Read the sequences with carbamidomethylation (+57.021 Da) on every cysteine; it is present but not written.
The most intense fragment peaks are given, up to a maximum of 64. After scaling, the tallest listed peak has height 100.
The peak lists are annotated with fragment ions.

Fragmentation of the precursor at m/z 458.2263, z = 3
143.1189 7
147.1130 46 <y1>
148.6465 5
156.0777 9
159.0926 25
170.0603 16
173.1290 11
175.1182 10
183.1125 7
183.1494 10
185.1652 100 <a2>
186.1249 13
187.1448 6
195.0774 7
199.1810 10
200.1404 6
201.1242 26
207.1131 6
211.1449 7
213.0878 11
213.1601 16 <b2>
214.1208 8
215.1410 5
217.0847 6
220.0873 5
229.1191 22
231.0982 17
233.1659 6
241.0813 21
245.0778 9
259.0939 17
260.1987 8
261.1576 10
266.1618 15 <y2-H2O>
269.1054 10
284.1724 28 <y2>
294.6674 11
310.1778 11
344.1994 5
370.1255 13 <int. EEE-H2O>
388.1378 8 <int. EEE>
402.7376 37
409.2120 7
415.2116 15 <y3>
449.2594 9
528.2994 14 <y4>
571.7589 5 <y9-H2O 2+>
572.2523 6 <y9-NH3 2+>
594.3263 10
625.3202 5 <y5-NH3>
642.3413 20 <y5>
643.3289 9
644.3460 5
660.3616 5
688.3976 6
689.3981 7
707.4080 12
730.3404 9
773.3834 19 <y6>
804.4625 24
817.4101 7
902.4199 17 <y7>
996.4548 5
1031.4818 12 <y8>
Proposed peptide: LVEEEMNLMHK
Estimated probability: 99%
Other candidates: none close
PTMs: none
Chemical formula: C58H97N15O19S2
Calculated monoisotopic mass: 1371.6527 Da
Bonds covered: 9 of 10
Measured neutral mass: 1371.657 Da

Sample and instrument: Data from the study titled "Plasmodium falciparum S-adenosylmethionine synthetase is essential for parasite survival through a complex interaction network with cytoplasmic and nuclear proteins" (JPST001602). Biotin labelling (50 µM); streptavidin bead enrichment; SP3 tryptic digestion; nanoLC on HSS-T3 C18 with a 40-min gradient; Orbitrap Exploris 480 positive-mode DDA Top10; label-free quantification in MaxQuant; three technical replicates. Experimental condition: organism: Plasmodium falciparum; strain: NF54; extract: streptavidin pull-down of biotinylated proteins; method: nanoLC-MS/MS Orbitrap Exploris 480 DDA positive mode. Proteins were digested with trypsin. The experiment used HCD for fragmentation.